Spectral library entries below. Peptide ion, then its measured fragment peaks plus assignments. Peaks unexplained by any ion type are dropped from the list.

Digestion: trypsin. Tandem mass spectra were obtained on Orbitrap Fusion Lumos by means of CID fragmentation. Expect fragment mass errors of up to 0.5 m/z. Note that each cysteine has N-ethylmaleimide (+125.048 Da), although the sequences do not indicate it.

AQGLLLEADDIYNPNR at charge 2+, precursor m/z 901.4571
1432.66 = 0.251 [y12]
1416.69 = 1.000 [b13]
1319.54 = 0.359 [y11]
1302.48 = 0.371 [b12]
1284.40 = 0.096 [b12-H2O]
1206.49 = 0.484 [y10]
1139.47 = 0.219 [b11]
1121.58 = 0.140 [b11-H2O]
1077.34 = 0.387 [y9]
1026.41 = 0.124 [b10]
1006.16 = 0.280 [y8]
776.15 = 0.158 [y6]
663.08 = 0.448 [y5]
596.25 = 0.160 [b6]
500.10 = 0.438 [y4]
483.19 = 0.097 [b5]
386.09 = 0.412 [y3]
368.19 = 0.118 [y3-H2O]
Est. probability: 0.99

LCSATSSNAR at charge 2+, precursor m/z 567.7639
793.22 = 1.000 [y8]
706.16 = 0.135 [y7]
635.09 = 0.257 [y6]
558.70 = 0.948 [p-H2O++]
534.13 = 0.194 [y5]
511.08 = 0.106 [y9++]
502.16 = 0.070 [y9-H2O++]
500.05 = 0.115 [b4]
482.11 = 0.096 [b4-H2O]
447.19 = 0.066 [y4]
429.16 = 0.102 [b3 or y4-H2O]
342.03 = 0.385 [b2]
314.11 = 0.242 [a2]
Est. probability: 0.99